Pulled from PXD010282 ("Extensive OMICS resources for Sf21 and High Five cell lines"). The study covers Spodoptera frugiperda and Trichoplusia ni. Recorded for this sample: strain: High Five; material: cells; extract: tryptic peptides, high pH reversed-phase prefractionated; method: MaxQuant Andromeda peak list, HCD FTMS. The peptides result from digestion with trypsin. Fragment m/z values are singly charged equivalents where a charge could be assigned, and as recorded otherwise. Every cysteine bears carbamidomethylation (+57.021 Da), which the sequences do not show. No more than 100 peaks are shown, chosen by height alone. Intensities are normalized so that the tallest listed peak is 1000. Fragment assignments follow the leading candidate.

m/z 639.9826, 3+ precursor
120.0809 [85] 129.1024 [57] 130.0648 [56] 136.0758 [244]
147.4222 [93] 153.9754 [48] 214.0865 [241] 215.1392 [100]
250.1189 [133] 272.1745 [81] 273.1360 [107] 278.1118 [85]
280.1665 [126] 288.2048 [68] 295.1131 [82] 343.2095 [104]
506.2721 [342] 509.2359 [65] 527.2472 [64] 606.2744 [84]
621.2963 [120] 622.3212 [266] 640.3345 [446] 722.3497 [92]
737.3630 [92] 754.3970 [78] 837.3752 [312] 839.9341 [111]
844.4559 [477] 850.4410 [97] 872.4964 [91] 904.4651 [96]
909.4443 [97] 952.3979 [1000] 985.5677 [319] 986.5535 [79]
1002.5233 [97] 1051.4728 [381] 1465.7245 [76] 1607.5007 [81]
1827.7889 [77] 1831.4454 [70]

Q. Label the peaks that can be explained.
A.
ion	m/z
y2 +PR	272.1745
y3 +A	343.2095
y4 +Y	506.2721
y5 +D	621.2963
y6 +T	722.3497
y7 +D	837.3752
y8 +D	952.3979
y9 +V	1051.4728
b7	754.3970
b7-NH3	737.3630
b8-NH3	850.4410
a2	273.1360
imm(Y)	136.0758

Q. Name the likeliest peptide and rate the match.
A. NWGPSVLLVDDTDYAPR
Probability correct: 0.99
Lower-ranked matches: none close

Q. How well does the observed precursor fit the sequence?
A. The calculated value is m/z 639.9829, and the resulting error is -0.5 ppm.

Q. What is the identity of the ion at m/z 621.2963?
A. mz=621.2963; ion=y5; description=the last 5 residues (DYAPR), charge 1+

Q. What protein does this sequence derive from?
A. Large ribosomal subunit protein uL4m (LOC113497612, A0A7E5VXE2, Trichoplusia ni), residues 204 to 220.

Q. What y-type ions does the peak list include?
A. y2, y3, y4, y5, y6, y7, y8 and y9.